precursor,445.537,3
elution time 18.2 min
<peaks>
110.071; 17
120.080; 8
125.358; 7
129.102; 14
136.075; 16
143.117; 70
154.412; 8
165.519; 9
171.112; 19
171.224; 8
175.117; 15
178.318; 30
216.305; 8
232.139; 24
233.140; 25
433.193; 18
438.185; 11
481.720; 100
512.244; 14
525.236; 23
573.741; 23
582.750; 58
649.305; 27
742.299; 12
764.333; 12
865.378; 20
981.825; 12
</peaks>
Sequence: AVDSPTDHSSYR, confident
Share of listed intensity explained: 71%
Bond coverage: 8 of 11
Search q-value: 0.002
Observed mass: 1333.589 Da
Residues the ladder does not order: A1-V2, S9-Y11
Peak annotations: 175.117 y1; 512.244 y4; 649.305 y5; 764.333 y6; 865.378 y7; 433.193 y7 2+; 481.720 y8 2+; 525.236 y9 2+; 582.750 y10 2+; 171.112 b2; 573.741 y10-H2O 2+; 143.117 a2; 110.071 Imm-H; 136.075 Imm-Y

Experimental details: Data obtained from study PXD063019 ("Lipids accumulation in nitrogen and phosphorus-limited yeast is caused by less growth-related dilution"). Species listed for the study: Yarrowia lipolytica and Rhodotorula toruloides. Sample conditions: strain: IFO0880; material: cells; method: label-free data-dependent acquisition, Orbitrap Fusion Lumos. Proteins were digested with trypsin. Fragmentation by HCD.